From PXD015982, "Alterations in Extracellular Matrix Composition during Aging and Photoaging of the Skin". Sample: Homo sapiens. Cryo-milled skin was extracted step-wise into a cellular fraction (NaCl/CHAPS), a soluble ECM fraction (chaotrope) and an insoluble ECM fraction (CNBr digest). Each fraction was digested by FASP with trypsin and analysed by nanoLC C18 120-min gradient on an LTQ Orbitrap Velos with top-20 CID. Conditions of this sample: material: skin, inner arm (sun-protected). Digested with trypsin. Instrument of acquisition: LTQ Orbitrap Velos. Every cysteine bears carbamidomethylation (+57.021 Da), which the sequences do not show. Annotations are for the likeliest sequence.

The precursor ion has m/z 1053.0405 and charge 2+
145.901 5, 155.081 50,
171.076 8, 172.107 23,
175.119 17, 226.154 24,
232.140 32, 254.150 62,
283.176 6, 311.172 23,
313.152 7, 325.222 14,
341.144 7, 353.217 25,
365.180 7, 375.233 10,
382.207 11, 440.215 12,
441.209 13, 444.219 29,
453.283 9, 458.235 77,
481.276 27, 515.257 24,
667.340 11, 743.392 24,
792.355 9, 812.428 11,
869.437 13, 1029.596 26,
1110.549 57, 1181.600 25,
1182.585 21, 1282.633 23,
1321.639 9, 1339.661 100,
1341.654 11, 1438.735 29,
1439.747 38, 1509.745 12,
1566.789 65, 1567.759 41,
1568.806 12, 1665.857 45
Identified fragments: internal PG = 155.081, y(1) = 175.119, internal PGV = 254.150, a(4) = 313.152, b(4) = 341.144, internal PGVV = 353.217, b(5) = 440.215, y(4)-NH3 = 441.209, y(4) = 458.235, internal PGVVGA = 481.276, b(8) = 667.340, y(8) = 812.428, y(9) = 869.437, y(12) = 1110.549, y(13) = 1181.600, y(14) = 1282.633, y(15)-H2O = 1321.639, y(15) = 1339.661, y(16) = 1438.735, y(16) 13C = 1439.747, y(17) = 1509.745, y(18) = 1566.789, y(19) = 1665.857
Possible peptides: {"GEPGVVGAVGTAGPSGPSGLPGER": "probable, 90%"}
Formula: C89H145N27O32; Calculated monoisotopic mass: 2104.0549 Da; Matched intensity: 67%; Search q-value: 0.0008